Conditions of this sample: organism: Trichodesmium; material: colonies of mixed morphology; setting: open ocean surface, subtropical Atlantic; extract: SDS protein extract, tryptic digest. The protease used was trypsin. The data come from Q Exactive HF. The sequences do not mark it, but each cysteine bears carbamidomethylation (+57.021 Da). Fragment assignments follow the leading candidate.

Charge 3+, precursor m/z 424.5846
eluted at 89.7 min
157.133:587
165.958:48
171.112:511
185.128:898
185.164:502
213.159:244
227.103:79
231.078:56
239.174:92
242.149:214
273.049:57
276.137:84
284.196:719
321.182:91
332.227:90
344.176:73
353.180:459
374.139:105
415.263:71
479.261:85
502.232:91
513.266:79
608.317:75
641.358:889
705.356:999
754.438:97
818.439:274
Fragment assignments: 705.36 = y6+, 641.36 = y6-CH4SO+, 284.20 = VAL internal, 171.11 = b2+, 353.18 = y6++, 818.44 = y7+, 242.15 = b3+, 374.14 = PEM[+15.9949] internal, 754.44 = y7-CH4SO+, 321.18 = y6-CH4SO++, 502.23 = PEM[+15.9949]K internal, 332.23 = y3+, 479.26 = y4+, 344.18 = y6-H2O++, 415.26 = y4-CH4SO+
Ranking:
* AVALVIPEM[+15.9949]KGK - 99%
Modifications: oxidation on M9
Formula: C57H102N14O16S
Calculated monoisotopic mass: 1270.7319 Da
Mass error: +0.1 ppm
Share of listed intensity explained: 63%